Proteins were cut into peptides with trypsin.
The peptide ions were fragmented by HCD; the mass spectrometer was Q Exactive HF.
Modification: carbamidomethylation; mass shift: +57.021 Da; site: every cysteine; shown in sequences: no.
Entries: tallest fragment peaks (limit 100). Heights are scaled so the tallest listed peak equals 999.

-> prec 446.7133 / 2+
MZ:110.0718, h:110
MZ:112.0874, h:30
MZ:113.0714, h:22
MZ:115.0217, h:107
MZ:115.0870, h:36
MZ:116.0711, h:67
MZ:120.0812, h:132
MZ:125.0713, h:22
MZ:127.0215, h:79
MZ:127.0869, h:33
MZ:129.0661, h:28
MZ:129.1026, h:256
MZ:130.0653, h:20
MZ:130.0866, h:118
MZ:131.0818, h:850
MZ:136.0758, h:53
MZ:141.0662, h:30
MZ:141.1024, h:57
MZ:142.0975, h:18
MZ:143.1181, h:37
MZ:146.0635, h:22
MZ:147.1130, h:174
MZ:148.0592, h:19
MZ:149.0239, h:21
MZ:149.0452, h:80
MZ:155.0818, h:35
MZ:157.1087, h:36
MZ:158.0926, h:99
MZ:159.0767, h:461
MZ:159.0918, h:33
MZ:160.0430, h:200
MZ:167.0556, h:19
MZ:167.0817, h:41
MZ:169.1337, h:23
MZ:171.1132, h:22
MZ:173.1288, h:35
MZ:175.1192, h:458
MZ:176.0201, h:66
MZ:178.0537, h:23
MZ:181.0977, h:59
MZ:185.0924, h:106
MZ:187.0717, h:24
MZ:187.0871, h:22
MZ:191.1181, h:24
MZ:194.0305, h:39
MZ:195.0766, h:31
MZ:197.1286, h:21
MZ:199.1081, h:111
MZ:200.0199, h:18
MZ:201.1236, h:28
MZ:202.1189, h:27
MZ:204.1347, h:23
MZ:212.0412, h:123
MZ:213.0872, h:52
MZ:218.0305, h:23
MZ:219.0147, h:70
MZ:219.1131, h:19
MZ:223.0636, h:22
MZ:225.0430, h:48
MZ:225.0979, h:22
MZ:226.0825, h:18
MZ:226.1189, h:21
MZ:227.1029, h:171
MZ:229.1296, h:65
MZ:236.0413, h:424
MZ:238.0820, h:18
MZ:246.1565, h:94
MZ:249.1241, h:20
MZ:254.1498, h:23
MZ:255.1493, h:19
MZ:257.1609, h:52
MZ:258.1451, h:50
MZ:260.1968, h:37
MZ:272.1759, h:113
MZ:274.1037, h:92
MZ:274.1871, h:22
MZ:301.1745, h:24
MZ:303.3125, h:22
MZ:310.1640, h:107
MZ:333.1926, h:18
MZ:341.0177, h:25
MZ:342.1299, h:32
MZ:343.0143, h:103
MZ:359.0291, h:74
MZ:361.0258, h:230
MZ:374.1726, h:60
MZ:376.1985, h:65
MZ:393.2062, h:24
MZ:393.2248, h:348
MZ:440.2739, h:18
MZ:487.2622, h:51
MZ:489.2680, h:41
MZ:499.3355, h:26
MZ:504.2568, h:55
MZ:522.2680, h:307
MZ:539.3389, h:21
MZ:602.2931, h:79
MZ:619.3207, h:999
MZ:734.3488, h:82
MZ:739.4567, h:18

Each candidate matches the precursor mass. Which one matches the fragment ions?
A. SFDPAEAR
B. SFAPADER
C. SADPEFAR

C; SADPEFAR. Matched b and y ions by option: 2 for A, 1 for B and 9 for C.

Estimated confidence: very high, 99%
Assigned peaks:
175.1192: y1 +R
246.1565: y2 +A
393.2248: y3 +F
522.2680: y4 +E
619.3207: y5 +P
310.1640: y5^2
734.3488: y6 +D
159.0767: b2 +SA
274.1037: b3 +D
157.1087: y1-18
158.0926: y1-17
229.1296: y2-17
376.1985: y3-17
504.2568: y4-18
602.2931: y5-17
141.0662: b2-18
131.0818: a2
185.0924: internal DP-28
187.0717: internal AD
191.1181: internal FA-28
199.1081: internal PE-28
213.0872: internal DP
219.1131: internal FA
227.1029: internal PE
342.1299: internal DPE
374.1726: internal PEF
112.0874: imm R-17
120.0812: imm F